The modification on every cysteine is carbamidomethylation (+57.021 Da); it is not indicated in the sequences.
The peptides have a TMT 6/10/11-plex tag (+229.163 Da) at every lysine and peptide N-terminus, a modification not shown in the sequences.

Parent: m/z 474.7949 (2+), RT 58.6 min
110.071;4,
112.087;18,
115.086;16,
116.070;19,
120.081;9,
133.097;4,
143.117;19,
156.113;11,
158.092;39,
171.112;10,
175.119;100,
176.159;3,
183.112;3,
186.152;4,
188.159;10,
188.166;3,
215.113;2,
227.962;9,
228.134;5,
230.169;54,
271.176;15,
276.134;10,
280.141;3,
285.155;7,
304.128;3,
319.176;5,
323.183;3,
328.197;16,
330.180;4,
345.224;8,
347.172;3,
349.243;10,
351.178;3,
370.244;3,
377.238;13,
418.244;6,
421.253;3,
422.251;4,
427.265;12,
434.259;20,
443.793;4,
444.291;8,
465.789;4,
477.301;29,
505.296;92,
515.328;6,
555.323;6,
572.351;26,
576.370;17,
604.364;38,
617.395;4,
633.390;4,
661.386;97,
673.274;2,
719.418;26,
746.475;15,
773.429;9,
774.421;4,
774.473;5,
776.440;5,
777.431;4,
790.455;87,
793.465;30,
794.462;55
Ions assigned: 175.12 (y1) | 345.22 (y3) | 444.29 (y4) | 515.33 (y5) | 572.35 (y6) | 377.24 (b1) | 434.26 (b2) | 505.30 (b3) | 604.36 (b4) | 661.39 (b5) | 774.47 (b6) | 158.09 (y1-NH3) | 271.18 (y2-NH3) | 328.20 (y3-NH3) | 427.27 (y4-NH3) | 555.32 (y6-NH3) | 349.24 (a1) | 477.30 (a3) | 576.37 (a4) | 633.39 (a5) | 746.48 (a6) | 465.79 (precursor-H2O++) | 143.12 (internal AV-CO) | 171.11 (internal AV) | 228.13 (internal GAV) | 285.16 (internal GAVG) | 112.09 (immonium R-NH3) | 120.08 (immonium F) | 230.17 (intact tag)
Putative peptide: FGAVGLR 99%
Modifications: only the fixed ones
Molecular formula: C41[13C]4H74N11[15N]O10
Monoisotopic mass: 947.5755 Da
Precursor error: -0.3 ppm
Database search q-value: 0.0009
From protein: Rac GTPase-activating protein 1 (tum, Q9N9Z9)
Location: 341-347
Protein's organism: Drosophila melanogaster

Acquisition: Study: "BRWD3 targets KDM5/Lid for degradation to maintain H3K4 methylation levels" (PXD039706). The specimen is from Drosophila melanogaster. Recorded for this sample: material: embryos; time: 18-24 h after egg laying; extract: anti-HA immunoprecipitation; mixed conditions: BRWD3-HA IP and Oregon-R control IP, 3 replicates each. Proteolytic enzyme: trypsin. Measured on Orbitrap Fusion (HCD).